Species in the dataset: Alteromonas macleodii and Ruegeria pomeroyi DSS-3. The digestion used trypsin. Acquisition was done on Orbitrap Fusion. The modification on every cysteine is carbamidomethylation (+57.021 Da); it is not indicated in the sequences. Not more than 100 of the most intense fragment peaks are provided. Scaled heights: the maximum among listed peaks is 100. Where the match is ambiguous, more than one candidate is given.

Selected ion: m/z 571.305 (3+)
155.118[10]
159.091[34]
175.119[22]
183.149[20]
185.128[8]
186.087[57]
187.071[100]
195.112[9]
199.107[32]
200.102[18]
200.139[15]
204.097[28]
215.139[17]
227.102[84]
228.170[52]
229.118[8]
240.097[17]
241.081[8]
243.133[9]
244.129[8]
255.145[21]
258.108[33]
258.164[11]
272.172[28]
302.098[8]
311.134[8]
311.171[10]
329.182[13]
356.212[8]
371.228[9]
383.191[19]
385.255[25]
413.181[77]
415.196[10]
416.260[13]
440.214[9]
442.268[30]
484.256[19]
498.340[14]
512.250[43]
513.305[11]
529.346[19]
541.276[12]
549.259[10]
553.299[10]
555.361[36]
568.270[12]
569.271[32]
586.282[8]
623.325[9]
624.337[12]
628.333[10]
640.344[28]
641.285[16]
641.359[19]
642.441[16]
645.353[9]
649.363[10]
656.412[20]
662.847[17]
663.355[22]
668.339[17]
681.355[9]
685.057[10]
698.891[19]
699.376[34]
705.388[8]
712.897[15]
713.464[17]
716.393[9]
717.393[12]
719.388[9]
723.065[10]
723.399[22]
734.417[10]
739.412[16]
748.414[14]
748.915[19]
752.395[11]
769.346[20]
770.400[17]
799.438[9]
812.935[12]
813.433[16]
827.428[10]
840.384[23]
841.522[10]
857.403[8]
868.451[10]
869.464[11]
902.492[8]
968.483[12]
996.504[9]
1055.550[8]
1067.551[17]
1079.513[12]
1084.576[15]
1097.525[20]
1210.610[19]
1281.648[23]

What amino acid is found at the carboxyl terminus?
The residue is glycine (G).

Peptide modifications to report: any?
No, there is none to report.

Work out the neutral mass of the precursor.
Result 1710.893 Da; calc: (m/z − 1.00728) × 3.

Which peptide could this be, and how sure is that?
VKPEWVEQAKELAQG, probability 99%

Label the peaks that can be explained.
{"187.071": "y2-NH3", "413.181": "internal PEW", "186.087": "y2-H2O", "228.170": "b2", "512.250": "internal PEWV", "159.091": "W immonium", "258.108": "y3-NH3", "442.268": "internal AKEL", "640.344": "b5", "204.097": "y2", "769.346": "internal PEWVEQ", "1067.551": "b9", "662.847": "b11++", "739.412": "b6", "329.182": "internal AKE", "541.276": "internal KPEW", "628.333": "y6-NH3", "827.428": "y8-NH3", "868.451": "b7", "311.171": "internal AKE-H2O", "415.196": "internal EWV", "719.388": "b12++", "996.504": "b8", "371.228": "internal KEL", "716.393": "y7", "645.353": "y6"}
Probably co-isolated: IDGRDTTTVRPIVAETGLLPR/4 at m/z 570.82, with y1 175.119, b2 229.118, y2 272.172, y3 385.255, y4 498.340, y5 555.361, y6 656.412